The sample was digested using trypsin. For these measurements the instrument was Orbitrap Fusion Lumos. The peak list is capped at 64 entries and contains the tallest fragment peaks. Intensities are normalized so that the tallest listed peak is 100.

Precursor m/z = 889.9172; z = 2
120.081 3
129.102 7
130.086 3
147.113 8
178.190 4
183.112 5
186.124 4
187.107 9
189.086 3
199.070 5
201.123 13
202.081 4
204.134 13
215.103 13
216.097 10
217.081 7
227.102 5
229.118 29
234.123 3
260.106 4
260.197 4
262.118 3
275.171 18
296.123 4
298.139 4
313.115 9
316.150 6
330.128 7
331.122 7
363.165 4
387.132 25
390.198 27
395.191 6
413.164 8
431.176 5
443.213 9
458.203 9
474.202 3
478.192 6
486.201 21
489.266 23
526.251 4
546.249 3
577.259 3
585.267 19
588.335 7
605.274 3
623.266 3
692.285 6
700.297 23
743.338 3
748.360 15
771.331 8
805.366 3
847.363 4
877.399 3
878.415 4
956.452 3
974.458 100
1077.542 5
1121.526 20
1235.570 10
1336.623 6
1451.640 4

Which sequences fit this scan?
IDVDTNFPEC[+57.0215]VVDAGK
Est. probability: 99%

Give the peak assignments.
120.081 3 F immonium
129.102 7 y1-H2O+
130.086 3 y1-NH3+
147.113 8 y1+
178.190 4 unassigned
183.112 5 unassigned
186.124 4 y2-H2O+
187.107 9 y2-NH3+
189.086 3 DT-CO internal
199.070 5 DT-H2O internal
201.123 13 a2+
202.081 4 unassigned
204.134 13 y2+
215.103 13 DV internal
216.097 10 TN internal
217.081 7 DT internal
227.102 5 PE internal
229.118 29 b2+
234.123 3 NF-CO internal
260.106 4 C[+57.0215]V internal
260.197 4 unassigned
262.118 3 NF internal
275.171 18 y3+
296.123 4 unassigned
298.139 4 VDT-H2O internal
313.115 9 DTN-H2O internal
316.150 6 VDT internal
330.128 7 DVD internal
331.122 7 DTN internal
363.165 4 TNF internal
387.132 25 PEC[+57.0215] internal
390.198 27 y4+
395.191 6 unassigned
413.164 8 unassigned
431.176 5 DVDT internal
443.213 9 b4+
458.203 9 unassigned
474.202 3 C[+57.0215]VVD internal
478.192 6 DTNF internal
486.201 21 PEC[+57.0215]V internal
489.266 23 y5+
526.251 4 b5-H2O+
546.249 3 unassigned
577.259 3 unassigned
585.267 19 PEC[+57.0215]VV internal
588.335 7 y6+
605.274 3 unassigned
623.266 3 unassigned
692.285 6 unassigned
700.297 23 PEC[+57.0215]VVD internal
743.338 3 unassigned
748.360 15 y7+
771.331 8 unassigned
805.366 3 b7+
847.363 4 unassigned
877.399 3 y8+
878.415 4 unassigned
956.452 3 y9-H2O+
974.458 100 y9+
1077.542 5 unassigned
1121.526 20 y10+
1235.570 10 y11+
1336.623 6 y12+
1451.640 4 y13+

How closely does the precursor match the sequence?
The calculated m/z comes out at 889.9169, for an error of +0.3 ppm.

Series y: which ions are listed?
y1, y2, y3, y4, y5, y6, y7, y8, y9, y10, y11, y12 and y13.

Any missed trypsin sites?
No, none.